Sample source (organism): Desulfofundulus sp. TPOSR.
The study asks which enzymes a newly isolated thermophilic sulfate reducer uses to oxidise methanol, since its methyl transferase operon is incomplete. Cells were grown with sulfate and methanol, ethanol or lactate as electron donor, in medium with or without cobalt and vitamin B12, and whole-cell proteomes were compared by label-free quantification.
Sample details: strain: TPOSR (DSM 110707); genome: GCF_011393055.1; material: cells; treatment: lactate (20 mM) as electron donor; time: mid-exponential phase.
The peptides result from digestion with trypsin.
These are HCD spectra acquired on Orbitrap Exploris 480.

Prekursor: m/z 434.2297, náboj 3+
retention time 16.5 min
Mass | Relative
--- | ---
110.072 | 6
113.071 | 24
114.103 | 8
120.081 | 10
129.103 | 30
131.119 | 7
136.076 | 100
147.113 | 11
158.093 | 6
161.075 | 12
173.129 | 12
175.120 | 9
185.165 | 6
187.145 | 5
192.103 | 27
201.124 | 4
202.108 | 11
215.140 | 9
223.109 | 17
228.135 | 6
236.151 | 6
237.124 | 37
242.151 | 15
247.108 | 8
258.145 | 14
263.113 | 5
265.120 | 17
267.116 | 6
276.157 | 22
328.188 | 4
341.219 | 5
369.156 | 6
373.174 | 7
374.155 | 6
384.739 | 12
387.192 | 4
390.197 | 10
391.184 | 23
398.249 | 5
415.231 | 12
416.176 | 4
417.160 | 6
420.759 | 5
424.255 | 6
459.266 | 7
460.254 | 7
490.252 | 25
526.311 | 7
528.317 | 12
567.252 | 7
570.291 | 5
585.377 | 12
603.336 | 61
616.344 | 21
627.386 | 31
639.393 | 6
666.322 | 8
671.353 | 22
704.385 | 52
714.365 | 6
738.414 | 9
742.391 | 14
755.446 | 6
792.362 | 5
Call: GMEIKAPDGQVR
Conf.: 90%
Modifications: none
Precursor mass error: +5.2 ppm
Precursor neutral mass: 1299.667 Da
Order not fixed by the main ion series: G1-K5, P7-D8, G9-V11
Peak assignments: 671.353 = y6, 742.391 = y7, 161.075 = a2, 175.120 = y1, 459.266 = y4, 158.093 = y1-NH3